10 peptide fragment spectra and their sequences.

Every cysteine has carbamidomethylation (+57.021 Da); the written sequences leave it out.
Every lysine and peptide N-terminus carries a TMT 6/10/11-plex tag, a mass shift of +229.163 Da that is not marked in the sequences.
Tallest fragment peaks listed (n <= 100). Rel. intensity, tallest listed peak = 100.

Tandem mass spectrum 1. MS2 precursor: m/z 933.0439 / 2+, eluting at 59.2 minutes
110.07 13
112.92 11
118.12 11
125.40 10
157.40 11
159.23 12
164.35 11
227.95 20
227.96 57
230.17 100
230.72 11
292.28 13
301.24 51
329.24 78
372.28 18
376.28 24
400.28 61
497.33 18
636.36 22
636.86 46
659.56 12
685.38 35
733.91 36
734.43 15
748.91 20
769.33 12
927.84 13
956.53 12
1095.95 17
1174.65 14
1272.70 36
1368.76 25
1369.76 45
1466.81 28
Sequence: VAPPPPLETEAASK
How sure: 99%
Modified residues: only the fixed ones; Bonds covered: 7 of 13; Observed mass: 1864.073 Da
Matched peaks: cleaved tag at 230.17, a1+ at 301.24, b1+ at 329.24, a2+ at 372.28, y1+ at 376.28, b2+ at 400.28, b3+ at 497.33, y10++ at 636.36, y5+ at 734.43, y9+ at 1174.65, y11+ at 1368.76

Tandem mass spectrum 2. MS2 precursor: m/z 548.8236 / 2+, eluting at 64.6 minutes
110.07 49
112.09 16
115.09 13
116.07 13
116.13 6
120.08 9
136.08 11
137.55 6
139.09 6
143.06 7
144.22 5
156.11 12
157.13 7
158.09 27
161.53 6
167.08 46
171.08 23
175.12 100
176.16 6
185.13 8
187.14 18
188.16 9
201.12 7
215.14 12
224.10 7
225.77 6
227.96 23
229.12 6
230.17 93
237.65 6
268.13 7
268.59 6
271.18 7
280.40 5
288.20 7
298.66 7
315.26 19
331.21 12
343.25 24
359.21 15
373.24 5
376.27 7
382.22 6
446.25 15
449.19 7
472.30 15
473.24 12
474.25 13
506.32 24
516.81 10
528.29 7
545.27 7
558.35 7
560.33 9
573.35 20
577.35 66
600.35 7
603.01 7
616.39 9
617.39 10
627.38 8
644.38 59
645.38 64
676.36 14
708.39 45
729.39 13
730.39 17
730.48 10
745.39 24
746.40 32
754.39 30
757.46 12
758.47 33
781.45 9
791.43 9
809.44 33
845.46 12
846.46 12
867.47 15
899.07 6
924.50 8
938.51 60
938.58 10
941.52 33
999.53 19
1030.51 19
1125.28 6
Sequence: IYAMTLR
How sure: 95%
Modified residues: only the fixed ones; Bonds covered: 6 of 6; Observed mass: 1095.633 Da
Matched peaks: R-NH3 immonium at 112.09, Y immonium at 136.08, y1-NH3+ at 158.09, y1+ at 175.12, cleaved tag at 230.17, y2-NH3+ at 271.18, y2+ at 288.20, a1+ at 315.26, b1+ at 343.25, b2+ at 506.32, b3+ at 577.35, b4+ at 708.39, y6+ at 754.39, a5+ at 781.45, b5-H2O+ at 791.43, b5+ at 809.44

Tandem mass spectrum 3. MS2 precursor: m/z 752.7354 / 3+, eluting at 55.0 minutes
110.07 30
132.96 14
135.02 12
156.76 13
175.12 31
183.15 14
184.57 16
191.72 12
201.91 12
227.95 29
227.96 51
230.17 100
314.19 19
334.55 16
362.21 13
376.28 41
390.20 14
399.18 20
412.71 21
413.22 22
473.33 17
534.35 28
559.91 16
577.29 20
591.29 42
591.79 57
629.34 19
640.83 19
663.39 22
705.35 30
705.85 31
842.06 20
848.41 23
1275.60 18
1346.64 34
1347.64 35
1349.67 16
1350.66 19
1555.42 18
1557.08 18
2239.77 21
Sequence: REHGDEVEVELAETGK
How sure: 90%
Modified residues: only the fixed ones; Bonds covered: 7 of 15; Observed mass: 2255.184 Da
Matched peaks: H immonium at 110.07, cleaved tag at 230.17, y1+ at 376.28, b5++ at 412.71, b5++ 13C at 413.22, y3+ at 534.35, b8++ at 591.29, b8++ 13C at 591.79, b9++ at 640.83, y4+ at 663.39, b10++ at 705.35, b10++ 13C at 705.85

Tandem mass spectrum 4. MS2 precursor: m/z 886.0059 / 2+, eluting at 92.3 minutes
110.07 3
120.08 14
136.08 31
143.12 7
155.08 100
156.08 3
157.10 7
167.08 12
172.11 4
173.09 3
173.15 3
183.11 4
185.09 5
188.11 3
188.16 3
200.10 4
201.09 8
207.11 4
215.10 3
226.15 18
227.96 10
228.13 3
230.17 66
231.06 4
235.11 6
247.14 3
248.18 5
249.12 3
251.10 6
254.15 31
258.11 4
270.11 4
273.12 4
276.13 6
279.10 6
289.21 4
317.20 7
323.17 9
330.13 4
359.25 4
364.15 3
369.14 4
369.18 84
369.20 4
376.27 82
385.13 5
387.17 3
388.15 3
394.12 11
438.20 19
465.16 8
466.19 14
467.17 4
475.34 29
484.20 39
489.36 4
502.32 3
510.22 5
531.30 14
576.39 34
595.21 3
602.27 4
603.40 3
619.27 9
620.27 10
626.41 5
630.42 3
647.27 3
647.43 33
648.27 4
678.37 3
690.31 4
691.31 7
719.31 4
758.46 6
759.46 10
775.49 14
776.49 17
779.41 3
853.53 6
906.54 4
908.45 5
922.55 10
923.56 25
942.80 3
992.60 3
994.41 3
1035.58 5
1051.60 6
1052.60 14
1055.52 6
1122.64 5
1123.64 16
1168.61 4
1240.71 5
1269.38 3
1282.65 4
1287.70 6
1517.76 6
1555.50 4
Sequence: SVDFTEFLNIK
How sure: 99%
Modified residues: only the fixed ones; Bonds covered: 9 of 10; Observed mass: 1769.997 Da
Matched peaks: F immonium at 120.08, cleaved tag at 230.17, a1+ at 289.21, b1+ at 317.20, y1-NH3+ at 359.25, y1+ at 376.27, y2+ at 489.36, b3+ at 531.30, y3+ at 603.40, b4+ at 678.37, b5+ at 779.41, b6+ at 908.45, y6+ at 992.60, b7+ at 1055.52, b8+ at 1168.61, y8+ at 1240.71, b9+ at 1282.65

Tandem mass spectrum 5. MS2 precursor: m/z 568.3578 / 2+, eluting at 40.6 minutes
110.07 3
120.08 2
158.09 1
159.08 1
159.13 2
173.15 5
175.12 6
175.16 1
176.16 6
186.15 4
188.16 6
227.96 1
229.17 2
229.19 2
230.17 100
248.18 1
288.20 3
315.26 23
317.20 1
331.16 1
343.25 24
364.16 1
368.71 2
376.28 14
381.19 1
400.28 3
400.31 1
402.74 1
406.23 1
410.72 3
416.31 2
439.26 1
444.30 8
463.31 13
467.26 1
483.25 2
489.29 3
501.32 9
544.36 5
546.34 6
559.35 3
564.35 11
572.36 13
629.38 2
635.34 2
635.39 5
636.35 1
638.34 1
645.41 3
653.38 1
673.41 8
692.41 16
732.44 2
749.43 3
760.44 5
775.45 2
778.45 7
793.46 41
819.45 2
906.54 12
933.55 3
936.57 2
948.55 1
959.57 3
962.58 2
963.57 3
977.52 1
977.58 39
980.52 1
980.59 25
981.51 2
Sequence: ITGATSK
How sure: 99%
Modified residues: only the fixed ones; Bonds covered: 6 of 6; Observed mass: 1134.701 Da
Matched peaks: internal-TG at 159.08, cleaved tag at 230.17, a1+ at 315.26, internal-TGAT at 331.16, b1+ at 343.25, y1+ at 376.28, a2+ at 416.31, b2+ at 444.30, y2+ at 463.31, b3+ at 501.32, a4+ at 544.36, y3-H2O+ at 546.34, parent-H2O++ at 559.35, y3+ at 564.35, b4+ at 572.36, y4+ at 635.39, a5+ at 645.41, b5+ at 673.41, y5+ at 692.41, a6+ at 732.44, b6+ at 760.44, y6-H2O+ at 775.45, y6+ at 793.46

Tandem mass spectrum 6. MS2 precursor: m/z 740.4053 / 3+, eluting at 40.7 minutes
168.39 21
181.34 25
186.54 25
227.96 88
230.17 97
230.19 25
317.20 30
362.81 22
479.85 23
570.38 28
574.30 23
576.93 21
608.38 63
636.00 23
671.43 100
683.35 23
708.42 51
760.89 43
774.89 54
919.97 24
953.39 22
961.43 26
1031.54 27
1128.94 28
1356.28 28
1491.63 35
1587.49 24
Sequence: SEQEEETEKPPTK
How sure: 90%
Modified residues: only the fixed ones; Bonds covered: 4 of 12; Observed mass: 2218.194 Da
Matched peaks: cleaved tag at 230.17, b1+ at 317.20, b3+ at 574.30, y4+ at 671.43, b9++ at 774.89, b6+ at 961.43

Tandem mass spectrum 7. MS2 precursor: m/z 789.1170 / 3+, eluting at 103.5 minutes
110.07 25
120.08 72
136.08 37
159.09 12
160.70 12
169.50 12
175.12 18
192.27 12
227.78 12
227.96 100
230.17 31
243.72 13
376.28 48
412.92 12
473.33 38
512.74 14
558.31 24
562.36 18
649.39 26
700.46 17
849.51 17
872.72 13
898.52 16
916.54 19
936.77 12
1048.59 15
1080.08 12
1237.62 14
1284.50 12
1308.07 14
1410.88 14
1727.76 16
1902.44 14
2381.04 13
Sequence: FPLIESIGTESLSLSWK
How sure: 90%
Modified residues: only the fixed ones; Bonds covered: 6 of 16; Observed mass: 2364.329 Da
Matched peaks: F immonium at 120.08, W immonium at 159.09, cleaved tag at 230.17, y1+ at 376.28, y2+ at 562.36, y3+ at 649.39, b4+ at 700.46, y5+ at 849.51, b6-H2O+ at 898.52, b6+ at 916.54

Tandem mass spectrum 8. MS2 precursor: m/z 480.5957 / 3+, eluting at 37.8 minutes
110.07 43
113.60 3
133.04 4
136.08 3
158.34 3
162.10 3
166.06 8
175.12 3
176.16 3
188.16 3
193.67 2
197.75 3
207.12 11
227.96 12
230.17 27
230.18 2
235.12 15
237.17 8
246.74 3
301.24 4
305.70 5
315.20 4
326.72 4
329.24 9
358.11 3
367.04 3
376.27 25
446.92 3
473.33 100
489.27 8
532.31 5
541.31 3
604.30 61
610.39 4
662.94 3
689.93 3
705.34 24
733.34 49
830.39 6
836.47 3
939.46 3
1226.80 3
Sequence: VCDEPHPK
How sure: 99%
Modified residues: only the fixed ones; Bonds covered: 7 of 7; Observed mass: 1438.765 Da
Matched peaks: H immonium at 110.07, C(cam) immonium at 133.04, internal-PH-CO at 207.12, cleaved tag at 230.17, internal-PH at 235.12, y2++ at 237.17, a1+ at 301.24, y3++ at 305.70, b1+ at 329.24, y1+ at 376.27, y2+ at 473.33, b2+ at 489.27, b3+ at 604.30, y3+ at 610.39, a4+ at 705.34, b4+ at 733.34, b5+ at 830.39

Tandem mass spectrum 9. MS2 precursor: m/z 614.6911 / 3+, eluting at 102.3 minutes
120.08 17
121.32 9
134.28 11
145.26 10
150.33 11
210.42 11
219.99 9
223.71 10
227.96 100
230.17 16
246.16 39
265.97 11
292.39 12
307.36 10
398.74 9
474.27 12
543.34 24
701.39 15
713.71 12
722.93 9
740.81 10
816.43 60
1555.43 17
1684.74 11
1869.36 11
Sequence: VVDASDVLLQVLDAR
How sure: 90%
Modified residues: only the fixed ones; Bonds covered: 5 of 14; Observed mass: 1841.051 Da
Matched peaks: cleaved tag at 230.17, y2+ at 246.16, y7-H2O++ at 398.74, y4+ at 474.27, b3+ at 543.34, b5+ at 701.39, b6+ at 816.43

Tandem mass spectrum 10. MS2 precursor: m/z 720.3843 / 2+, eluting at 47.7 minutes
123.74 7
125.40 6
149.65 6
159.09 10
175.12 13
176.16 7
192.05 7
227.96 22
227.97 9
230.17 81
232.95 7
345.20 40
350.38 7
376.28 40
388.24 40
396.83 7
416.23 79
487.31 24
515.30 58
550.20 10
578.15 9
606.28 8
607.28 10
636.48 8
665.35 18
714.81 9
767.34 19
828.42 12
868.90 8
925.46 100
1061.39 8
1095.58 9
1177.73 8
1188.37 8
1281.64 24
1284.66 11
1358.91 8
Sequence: DAVPYCEK
How sure: 99%
Modified residues: only the fixed ones; Bonds covered: 6 of 7; Observed mass: 1438.754 Da
Matched peaks: cleaved tag at 230.17, b1+ at 345.20, y1+ at 376.28, a2+ at 388.24, b2+ at 416.23, a3+ at 487.31, b3+ at 515.30, internal-PYCE at 550.20, y3+ at 665.35, y4+ at 828.42, y5+ at 925.46, y7+ at 1095.58

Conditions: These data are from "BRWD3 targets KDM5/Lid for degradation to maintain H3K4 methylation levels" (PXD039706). Sample origin: Drosophila melanogaster. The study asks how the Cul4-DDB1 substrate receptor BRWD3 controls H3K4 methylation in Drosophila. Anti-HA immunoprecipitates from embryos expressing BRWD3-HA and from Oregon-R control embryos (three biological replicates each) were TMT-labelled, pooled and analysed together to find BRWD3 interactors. Sample conditions: material: embryos; time: 18-24 h after egg laying; extract: anti-HA immunoprecipitation; mixed conditions: BRWD3-HA IP and Oregon-R control IP, 3 replicates each. Proteins were proteolysed with trypsin. The peptide ions were fragmented by HCD; the mass spectrometer was Orbitrap Fusion.